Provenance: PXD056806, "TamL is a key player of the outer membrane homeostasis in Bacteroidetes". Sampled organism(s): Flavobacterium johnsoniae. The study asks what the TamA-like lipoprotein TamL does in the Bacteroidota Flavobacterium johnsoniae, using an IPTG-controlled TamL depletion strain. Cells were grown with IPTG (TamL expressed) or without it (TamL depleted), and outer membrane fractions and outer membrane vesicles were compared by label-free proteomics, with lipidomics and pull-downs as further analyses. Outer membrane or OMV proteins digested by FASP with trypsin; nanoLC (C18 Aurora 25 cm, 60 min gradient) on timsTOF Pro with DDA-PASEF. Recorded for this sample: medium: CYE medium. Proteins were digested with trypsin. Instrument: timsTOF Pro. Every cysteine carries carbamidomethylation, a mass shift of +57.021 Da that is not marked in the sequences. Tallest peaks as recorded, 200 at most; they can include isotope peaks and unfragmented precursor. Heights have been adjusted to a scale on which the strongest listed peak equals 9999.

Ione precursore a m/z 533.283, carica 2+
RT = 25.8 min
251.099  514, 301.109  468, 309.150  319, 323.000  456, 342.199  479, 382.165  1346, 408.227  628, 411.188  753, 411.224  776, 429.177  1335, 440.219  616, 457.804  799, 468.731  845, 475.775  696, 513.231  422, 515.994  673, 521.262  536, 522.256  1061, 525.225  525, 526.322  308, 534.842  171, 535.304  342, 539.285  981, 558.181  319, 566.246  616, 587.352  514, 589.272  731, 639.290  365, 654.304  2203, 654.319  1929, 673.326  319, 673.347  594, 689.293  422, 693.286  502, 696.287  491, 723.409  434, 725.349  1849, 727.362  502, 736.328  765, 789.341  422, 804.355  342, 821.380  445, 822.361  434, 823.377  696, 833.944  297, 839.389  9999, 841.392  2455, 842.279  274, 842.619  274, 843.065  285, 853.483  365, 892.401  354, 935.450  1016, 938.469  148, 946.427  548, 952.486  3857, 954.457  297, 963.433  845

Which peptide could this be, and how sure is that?
ILNADQYTK (high, 99%)

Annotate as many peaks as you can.
y(3) 411.224
y(4) 539.285
y(5) 654.304
y(6) 725.349
y(7) 839.389
y(8) 952.486
y(4)-NH3 522.256
y(7)-H2O 821.380
y(7)-NH3 822.361
y(7)-H2O++ 411.188
y(8)-NH3 935.450

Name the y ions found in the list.
y3, y4, y5, y6, y7 and y8.